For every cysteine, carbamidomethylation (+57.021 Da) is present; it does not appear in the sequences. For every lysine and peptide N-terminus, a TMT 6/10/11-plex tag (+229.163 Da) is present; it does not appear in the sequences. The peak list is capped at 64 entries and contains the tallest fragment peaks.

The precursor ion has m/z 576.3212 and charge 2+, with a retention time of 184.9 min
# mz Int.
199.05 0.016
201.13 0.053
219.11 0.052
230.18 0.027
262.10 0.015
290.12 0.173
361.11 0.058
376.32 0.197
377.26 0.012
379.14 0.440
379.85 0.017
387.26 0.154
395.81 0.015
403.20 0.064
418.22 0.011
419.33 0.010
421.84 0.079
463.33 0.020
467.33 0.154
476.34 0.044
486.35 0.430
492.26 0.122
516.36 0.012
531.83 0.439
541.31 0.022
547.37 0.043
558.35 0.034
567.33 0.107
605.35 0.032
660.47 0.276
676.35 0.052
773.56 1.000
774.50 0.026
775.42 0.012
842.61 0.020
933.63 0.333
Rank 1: FVALICEA (confident, 99%)
Mods: only the fixed ones
Chemical formula: C50[13C]4H87N10[15N]O14S
Theoretical neutral mass: 1150.6259 Da
Precursor error: +1.7 ppm
Bonds covered: 5 of 7
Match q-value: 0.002
Protein: Coronin-1A (CORO1A, P31146)
Location: 46-53
Termini: one end was not made by the enzyme
Residues whose order the peaks leave open: F1-V2, E7-A8
Marked peaks: {"y2": 219.11, "y3": 379.14, "y4": 492.26, "y5": 605.35, "y6": 676.35, "b2": 476.34, "b3": 547.37, "b4": 660.47, "b5": 773.56, "b6": 933.63, "y2-18": 201.13, "y3-18": 361.11, "precursor-18^2": 567.33, "b5 M+1": 774.50}

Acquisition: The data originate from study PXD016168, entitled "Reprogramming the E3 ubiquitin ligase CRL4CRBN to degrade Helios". The sample is from Homo sapiens. The sample: run type: fraction series; strain: Jurkat; material: cells; health: T-cell acute lymphoblastic leukemia cell line; time: 4 hours; tmt channels: vehicle (DMSO) x3, ALV1 1 µM, ALV2 1 µM; fraction: 11. Enzyme: trypsin. Instrument = Orbitrap Fusion Lumos; fragmentation = CID. Expect fragment mass errors of up to 0.5 m/z.